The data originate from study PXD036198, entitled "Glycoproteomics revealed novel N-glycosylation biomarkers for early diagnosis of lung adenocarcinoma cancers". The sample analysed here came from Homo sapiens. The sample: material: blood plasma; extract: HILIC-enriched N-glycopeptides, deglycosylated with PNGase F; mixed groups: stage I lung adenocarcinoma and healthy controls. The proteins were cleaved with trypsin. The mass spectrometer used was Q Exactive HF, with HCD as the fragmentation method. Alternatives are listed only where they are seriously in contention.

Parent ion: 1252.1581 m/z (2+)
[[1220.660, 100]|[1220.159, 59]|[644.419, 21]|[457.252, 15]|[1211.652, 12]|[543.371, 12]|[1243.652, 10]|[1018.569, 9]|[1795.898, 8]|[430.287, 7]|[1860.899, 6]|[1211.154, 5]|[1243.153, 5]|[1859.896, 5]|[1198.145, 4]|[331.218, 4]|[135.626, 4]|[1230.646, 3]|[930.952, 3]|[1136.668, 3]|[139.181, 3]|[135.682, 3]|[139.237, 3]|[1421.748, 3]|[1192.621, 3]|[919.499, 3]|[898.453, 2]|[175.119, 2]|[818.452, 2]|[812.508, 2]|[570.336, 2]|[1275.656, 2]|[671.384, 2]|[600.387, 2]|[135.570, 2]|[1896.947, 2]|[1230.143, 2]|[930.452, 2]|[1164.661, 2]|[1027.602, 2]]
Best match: (+229.16)-TVLTPATNHM(+15.99)GN(+0.98)VTFTIPANR at M+2
Confidence: more likely than not, 80%
Other contenders: (+229.16)-TVLTPATNHM(+15.99)GNVTFTIPANR at M+3, less likely, 10%
Protein: Complement C3 (C3, P01024)
Residues: 74-94
Species: Homo sapiens
Observed mass: 2502.302 Da (M+2 peak)
Peaks accounted for, taking the likeliest candidate:
b4	644.419
y4	457.252
b3	543.371
y9	1018.569
b2	430.287
b1	331.218
a9	1136.668
y8	919.499
y1	175.119
y7	818.452
b6	812.508
y5	570.336
y6	671.384
b9	1164.661
b8	1027.602